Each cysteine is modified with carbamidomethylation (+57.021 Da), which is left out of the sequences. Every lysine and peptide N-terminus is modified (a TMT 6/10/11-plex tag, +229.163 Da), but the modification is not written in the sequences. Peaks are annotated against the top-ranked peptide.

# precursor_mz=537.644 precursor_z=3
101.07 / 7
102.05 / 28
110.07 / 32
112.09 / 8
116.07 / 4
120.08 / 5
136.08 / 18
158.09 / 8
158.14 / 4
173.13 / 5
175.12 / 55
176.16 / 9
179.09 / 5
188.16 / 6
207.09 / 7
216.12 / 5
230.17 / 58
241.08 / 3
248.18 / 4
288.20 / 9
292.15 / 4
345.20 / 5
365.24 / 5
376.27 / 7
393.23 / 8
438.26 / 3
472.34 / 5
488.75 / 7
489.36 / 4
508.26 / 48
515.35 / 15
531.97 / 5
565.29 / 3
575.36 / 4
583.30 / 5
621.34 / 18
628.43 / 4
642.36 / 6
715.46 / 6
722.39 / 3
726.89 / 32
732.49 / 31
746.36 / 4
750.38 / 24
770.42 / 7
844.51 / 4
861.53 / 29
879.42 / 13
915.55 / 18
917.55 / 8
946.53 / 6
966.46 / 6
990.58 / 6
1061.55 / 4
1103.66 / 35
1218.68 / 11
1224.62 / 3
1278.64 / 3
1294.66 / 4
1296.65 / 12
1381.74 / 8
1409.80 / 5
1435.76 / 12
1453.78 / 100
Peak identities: y1 +R (175.12), y4 +SIK (732.49), y5 +E (861.53), y6 +E (990.58), y7 +I (1103.66), y8 +D (1218.68), b1 +Y (393.23), b2 +D (508.26), b3 +I (621.34), b4 +E (750.38), b5 +E (879.42), b6 +S (966.46), y1-NH3 (158.09), y2-NH3 (515.35), y3-NH3 (628.43), y4-NH3 (715.46), y5-NH3 (844.51), a1 (365.24), a4 (722.39), E immonium (102.05), R-NH3 immonium (112.09), Y immonium (136.08), cleaved tag (230.17)
Candidate: YDIEESIKR [very strong]
Modified residues: only the fixed ones
Molecular formula: C66[13C]8H121N15[15N]2O22
Calculated mass: 1609.9081 Da
Bonds covered: 7 of 8
Neutral mass: 1609.910 Da

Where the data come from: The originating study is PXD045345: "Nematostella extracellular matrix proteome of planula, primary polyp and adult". The sample is from Nematostella vectensis. Protease for the digest: trypsin. What were the spectra measured on? Q Exactive.